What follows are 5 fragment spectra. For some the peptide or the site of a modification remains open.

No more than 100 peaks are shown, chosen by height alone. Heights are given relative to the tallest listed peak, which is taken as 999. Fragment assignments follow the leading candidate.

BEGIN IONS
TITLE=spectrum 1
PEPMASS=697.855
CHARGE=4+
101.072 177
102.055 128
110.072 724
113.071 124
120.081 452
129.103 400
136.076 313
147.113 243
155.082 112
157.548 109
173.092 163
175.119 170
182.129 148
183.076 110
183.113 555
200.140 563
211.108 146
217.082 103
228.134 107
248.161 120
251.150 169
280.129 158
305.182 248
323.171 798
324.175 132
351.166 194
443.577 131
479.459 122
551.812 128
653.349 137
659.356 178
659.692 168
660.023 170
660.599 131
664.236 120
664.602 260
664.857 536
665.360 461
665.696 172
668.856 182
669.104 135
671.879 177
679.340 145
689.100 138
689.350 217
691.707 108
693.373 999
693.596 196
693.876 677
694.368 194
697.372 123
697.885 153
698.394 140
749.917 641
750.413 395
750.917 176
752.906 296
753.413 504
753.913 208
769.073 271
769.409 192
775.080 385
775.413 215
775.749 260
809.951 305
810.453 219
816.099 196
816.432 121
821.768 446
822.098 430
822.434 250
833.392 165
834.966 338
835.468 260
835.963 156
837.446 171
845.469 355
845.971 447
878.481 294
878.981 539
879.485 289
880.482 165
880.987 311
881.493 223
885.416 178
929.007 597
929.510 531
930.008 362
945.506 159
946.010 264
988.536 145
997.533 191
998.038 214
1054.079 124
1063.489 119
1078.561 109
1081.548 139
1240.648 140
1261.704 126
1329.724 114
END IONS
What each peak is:
y1: 147.113
y2: 248.161
y3: 305.182
y10++: 551.812
y12++: 664.857
y12+++: 443.577
y13++: 693.373
y14++: 749.917
y16++: 834.966
y17++: 878.481
y18++: 929.007
y19++: 997.533
y20++: 1054.079
y22+++: 775.080
b2: 228.134
y1-H2O: 129.103
y19-H2O++: 988.536
b2-NH3: 211.108
b6-H2O: 664.236
b13-H3PO4++: 653.349
b17-H2O++: 885.416
a1: 101.072
a2: 200.140
prec-NH3++++: 693.596
E immonium: 102.055
H immonium: 110.072
y12++ iso1: 665.360
y13++ iso1: 693.876
y13++ iso2: 694.368
y14++ iso1: 750.413
y14++ iso2: 750.917
y22+++ iso1: 775.413
y22+++ iso2: 775.749
y16++ iso1: 835.468
y16++ iso2: 835.963
y17++ iso1: 878.981
y17++ iso2: 879.485
y18++ iso1: 929.510
y18++ iso2: 930.008
y19++ iso1: 998.038
Leading candidate: QVS[Phospho]ASELHTSGILGPETLRDLAQGTK
Match confidence: 0.60
Not ruled out: QVSAS[Phospho]ELHTSGILGPETLRDLAQGTK, probability 0.40
Localization is not certain.

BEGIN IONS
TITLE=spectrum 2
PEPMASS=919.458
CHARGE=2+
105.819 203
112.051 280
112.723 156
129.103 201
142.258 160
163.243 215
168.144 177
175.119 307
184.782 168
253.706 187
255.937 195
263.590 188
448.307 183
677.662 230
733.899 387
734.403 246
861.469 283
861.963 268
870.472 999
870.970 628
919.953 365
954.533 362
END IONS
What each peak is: -
Leading candidate: not identified

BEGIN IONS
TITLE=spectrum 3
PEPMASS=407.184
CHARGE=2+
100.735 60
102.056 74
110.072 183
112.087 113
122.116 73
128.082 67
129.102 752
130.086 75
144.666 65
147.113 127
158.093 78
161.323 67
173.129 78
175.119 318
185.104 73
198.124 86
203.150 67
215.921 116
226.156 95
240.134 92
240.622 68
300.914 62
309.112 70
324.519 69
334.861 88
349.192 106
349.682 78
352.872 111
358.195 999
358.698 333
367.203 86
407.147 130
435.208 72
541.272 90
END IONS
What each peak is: -
Leading candidate: unassigned

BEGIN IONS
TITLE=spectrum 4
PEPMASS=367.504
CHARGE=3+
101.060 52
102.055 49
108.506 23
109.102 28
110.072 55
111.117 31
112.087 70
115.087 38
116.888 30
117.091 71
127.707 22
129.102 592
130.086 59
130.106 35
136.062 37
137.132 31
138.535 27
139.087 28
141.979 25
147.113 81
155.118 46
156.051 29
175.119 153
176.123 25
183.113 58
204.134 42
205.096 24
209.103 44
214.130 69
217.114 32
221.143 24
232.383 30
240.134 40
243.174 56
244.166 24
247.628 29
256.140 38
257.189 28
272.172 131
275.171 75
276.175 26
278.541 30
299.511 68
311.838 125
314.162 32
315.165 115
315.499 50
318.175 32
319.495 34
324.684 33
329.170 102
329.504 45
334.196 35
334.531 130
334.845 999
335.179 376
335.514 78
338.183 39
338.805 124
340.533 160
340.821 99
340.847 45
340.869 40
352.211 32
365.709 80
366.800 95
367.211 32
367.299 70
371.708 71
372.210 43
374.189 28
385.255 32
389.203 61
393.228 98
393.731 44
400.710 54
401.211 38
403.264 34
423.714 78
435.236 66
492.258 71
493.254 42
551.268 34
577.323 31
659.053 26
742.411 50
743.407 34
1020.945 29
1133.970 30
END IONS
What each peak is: -
Leading candidate: no reliable match

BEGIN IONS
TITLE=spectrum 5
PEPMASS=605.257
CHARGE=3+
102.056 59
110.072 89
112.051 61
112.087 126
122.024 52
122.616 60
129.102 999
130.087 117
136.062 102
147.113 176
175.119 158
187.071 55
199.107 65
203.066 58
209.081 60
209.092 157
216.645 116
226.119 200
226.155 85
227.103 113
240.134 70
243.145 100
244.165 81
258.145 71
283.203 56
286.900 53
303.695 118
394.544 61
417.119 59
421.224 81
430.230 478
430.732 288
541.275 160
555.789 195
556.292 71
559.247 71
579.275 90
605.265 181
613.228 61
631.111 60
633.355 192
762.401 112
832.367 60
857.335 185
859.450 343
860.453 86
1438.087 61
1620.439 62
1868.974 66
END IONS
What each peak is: -
Leading candidate: unidentified

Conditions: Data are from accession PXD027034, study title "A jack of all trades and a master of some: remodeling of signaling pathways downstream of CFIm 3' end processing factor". Sample: Homo sapiens. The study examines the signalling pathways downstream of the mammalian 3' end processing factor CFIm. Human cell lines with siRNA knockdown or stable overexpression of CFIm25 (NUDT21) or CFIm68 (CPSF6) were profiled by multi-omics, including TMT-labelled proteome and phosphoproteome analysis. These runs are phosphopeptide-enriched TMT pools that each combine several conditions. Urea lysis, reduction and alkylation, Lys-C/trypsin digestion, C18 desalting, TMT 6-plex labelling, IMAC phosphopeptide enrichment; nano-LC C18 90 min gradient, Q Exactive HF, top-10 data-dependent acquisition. Acquired on Q Exactive HF.